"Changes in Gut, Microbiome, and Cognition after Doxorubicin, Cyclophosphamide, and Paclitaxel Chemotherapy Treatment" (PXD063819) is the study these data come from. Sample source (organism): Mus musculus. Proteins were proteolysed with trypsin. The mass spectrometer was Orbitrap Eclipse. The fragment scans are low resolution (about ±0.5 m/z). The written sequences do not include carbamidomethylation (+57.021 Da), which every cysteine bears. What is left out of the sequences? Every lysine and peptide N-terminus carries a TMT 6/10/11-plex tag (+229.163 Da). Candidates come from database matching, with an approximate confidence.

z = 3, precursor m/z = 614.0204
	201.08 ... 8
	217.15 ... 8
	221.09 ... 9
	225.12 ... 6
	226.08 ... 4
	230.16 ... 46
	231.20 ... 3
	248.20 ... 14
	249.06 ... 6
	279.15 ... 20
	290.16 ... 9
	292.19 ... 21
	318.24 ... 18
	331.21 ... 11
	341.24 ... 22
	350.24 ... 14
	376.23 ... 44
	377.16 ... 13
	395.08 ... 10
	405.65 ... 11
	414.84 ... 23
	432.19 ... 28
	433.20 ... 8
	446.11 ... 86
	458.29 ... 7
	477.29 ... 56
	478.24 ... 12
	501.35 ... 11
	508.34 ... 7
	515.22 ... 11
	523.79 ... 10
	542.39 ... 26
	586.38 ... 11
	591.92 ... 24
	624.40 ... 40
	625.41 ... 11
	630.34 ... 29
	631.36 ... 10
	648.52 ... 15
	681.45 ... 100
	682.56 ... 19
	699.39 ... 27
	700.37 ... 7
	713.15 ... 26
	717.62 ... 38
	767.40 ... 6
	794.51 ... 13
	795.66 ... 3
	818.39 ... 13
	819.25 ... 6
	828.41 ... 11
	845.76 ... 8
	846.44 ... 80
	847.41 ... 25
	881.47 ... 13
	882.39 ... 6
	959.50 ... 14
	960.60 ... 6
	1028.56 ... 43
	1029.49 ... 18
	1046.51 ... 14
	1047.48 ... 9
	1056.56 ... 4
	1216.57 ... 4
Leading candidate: TTPTSELSLGFTK [0.99]
Modifications: only the fixed ones; Precursor error: -0.1 ppm; Matched intensity: 58%; Cleavages seen: 10 of 12; Protein's organism: Mus musculus; Residues the ladder does not order: P3-T4, S5-E6
What each peak is:
	201.08 ... 8 <n/a>
	217.15 ... 8 <n/a>
	221.09 ... 9 <n/a>
	225.12 ... 6 <n/a>
	226.08 ... 4 <n/a>
	230.16 ... 46 <n/a>
	231.20 ... 3 <n/a>
	248.20 ... 14 <n/a>
	249.06 ... 6 <n/a>
	279.15 ... 20 <n/a>
	290.16 ... 9 <n/a>
	292.19 ... 21 <n/a>
	318.24 ... 18 <n/a>
	331.21 ... 11 <b1+>
	341.24 ... 22 <y4++>
	350.24 ... 14 <n/a>
	376.23 ... 44 <y1+>
	377.16 ... 13 <y1+ M+1>
	395.08 ... 10 <n/a>
	405.65 ... 11 <n/a>
	414.84 ... 23 <b6-H2O++>
	432.19 ... 28 <b2+>
	433.20 ... 8 <b2+ M+1>
	446.11 ... 86 <n/a>
	458.29 ... 7 <n/a>
	477.29 ... 56 <y2+>
	478.24 ... 12 <y2+ M+1>
	501.35 ... 11 <a3+>
	508.34 ... 7 <n/a>
	515.22 ... 11 <n/a>
	523.79 ... 10 <b8++>
	542.39 ... 26 <n/a>
	586.38 ... 11 <n/a>
	591.92 ... 24 <n/a>
	624.40 ... 40 <y3+>
	625.41 ... 11 <y3+ M+1>
	630.34 ... 29 <b4+>
	631.36 ... 10 <b4+ M+1>
	648.52 ... 15 <n/a>
	681.45 ... 100 <y4+>
	682.56 ... 19 <n/a>
	699.39 ... 27 <b5-H2O+>
	700.37 ... 7 <b5-H2O+ M+1>
	713.15 ... 26 <n/a>
	717.62 ... 38 <n/a>
	767.40 ... 6 <n/a>
	794.51 ... 13 <y5+>
	795.66 ... 3 <y5+ M+1>
	818.39 ... 13 <n/a>
	819.25 ... 6 <n/a>
	828.41 ... 11 <b6-H2O+>
	845.76 ... 8 <n/a>
	846.44 ... 80 <b6+>
	847.41 ... 25 <b6+ M+1>
	881.47 ... 13 <y6+>
	882.39 ... 6 <y6+ M+1>
	959.50 ... 14 <b7+>
	960.60 ... 6 <b7+ M+1>
	1028.56 ... 43 <b8-H2O+>
	1029.49 ... 18 <b8-H2O+ M+1>
	1046.51 ... 14 <b8+>
	1047.48 ... 9 <b8+ M+1>
	1056.56 ... 4 <n/a>
	1216.57 ... 4 <b10+>